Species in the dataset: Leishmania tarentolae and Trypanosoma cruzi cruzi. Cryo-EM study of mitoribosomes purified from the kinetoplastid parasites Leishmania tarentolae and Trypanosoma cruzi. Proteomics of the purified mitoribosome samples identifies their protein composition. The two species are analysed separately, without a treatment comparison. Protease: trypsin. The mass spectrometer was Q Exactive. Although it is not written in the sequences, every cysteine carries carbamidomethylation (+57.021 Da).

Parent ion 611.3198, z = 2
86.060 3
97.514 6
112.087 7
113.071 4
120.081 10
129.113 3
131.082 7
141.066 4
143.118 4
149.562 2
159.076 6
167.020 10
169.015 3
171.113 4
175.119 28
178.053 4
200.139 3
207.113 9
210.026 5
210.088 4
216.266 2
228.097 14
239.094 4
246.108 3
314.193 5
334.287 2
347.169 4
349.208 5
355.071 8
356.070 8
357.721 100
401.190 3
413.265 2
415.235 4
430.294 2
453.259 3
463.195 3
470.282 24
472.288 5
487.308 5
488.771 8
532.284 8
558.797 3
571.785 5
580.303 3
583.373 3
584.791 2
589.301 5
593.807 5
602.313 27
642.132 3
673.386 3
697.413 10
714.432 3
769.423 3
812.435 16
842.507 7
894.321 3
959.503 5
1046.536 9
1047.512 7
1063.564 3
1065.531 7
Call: GTSFDNLGVRR
Est. probability: 0.99
Calculated monoisotopic mass: 1220.6262 Da
Precursor error: -0.9 ppm
Intensity explained: 70%
Neutral mass: 1220.625 Da
Residues the ladder does not order: G1-T2, N6-L7, G8-R10
Fragment annotation:
- 357.721: y6²⁺
- 175.119: y1
- 602.313: precursor-H2O²⁺
- 470.282: y4-NH3
- 812.435: y7-NH3
- 228.097: b3-H2O
- 120.081: immonium F
- 697.413: y6-NH3
- 1046.536: y9-NH3
- 532.284: y9²⁺
- 488.771: y8²⁺
- 131.082: a2
- 112.087: immonium R-NH3
- 1047.512: b10
- 159.076: b2
- 487.308: y4
- 349.208: y6-NH3²⁺
- 959.503: y8-NH3
- 314.193: y2-NH3
- 415.235: y7²⁺
- 141.066: b2-H2O
- 143.118: int(LG-CO)
- 171.113: int(LG)
- 1063.564: y9
- 583.373: y5-NH3
- 246.108: b3
- 714.432: y6
- 129.113: immonium R
- 413.265: y3-NH3